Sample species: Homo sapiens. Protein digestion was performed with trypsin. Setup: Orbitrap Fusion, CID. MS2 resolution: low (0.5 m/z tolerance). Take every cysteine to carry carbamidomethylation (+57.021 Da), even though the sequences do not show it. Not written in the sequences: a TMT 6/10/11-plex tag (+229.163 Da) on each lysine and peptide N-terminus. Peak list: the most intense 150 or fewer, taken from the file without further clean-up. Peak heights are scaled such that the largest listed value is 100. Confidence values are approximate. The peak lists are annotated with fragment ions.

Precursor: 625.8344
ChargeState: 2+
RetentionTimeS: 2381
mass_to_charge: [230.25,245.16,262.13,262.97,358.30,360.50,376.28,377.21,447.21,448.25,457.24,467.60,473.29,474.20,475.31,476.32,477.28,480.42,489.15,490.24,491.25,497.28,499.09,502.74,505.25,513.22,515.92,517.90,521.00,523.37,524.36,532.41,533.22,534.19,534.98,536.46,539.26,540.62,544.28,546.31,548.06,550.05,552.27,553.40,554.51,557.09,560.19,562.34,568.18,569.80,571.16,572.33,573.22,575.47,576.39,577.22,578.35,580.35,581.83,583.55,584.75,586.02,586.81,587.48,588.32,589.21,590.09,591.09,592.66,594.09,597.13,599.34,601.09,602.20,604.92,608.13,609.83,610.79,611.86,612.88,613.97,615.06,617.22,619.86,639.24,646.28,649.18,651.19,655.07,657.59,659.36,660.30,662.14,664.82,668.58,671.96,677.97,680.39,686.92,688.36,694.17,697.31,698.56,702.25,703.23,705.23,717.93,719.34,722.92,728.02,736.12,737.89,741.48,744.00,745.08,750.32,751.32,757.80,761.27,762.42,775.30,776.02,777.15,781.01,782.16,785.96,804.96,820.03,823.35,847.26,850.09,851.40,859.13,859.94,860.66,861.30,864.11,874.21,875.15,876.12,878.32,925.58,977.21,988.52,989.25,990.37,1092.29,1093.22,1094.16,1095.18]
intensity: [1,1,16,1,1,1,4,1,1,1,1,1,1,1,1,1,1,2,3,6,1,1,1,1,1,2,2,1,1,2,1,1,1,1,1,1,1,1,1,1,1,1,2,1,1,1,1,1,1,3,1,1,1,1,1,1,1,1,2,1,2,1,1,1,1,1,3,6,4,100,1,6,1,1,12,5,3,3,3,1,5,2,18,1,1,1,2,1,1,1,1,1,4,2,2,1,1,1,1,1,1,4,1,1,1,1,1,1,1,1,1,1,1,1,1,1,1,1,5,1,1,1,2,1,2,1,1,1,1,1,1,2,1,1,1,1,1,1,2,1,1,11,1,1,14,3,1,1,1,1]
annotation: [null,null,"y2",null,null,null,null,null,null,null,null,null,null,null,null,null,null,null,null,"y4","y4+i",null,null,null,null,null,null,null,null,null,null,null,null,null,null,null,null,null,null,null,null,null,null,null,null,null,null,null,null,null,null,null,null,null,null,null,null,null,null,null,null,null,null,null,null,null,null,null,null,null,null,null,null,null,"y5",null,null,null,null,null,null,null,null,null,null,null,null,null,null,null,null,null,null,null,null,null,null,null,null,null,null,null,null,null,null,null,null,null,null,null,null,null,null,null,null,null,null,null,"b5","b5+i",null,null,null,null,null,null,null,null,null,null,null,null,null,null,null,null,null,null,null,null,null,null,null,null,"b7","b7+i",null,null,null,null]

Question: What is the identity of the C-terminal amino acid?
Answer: Arginine, written R.

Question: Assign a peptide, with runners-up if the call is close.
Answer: M(+15.99)VGLDIDSR
Match confidence: almost certain, 99%
Close rivals: none

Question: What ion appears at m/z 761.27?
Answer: Ion: b5. m/z: 761.27. Corresponds to the first 5 residues (MVGLD), charge 1+.

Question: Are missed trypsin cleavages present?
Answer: No missed cleavages.

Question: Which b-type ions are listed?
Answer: b5 and b7.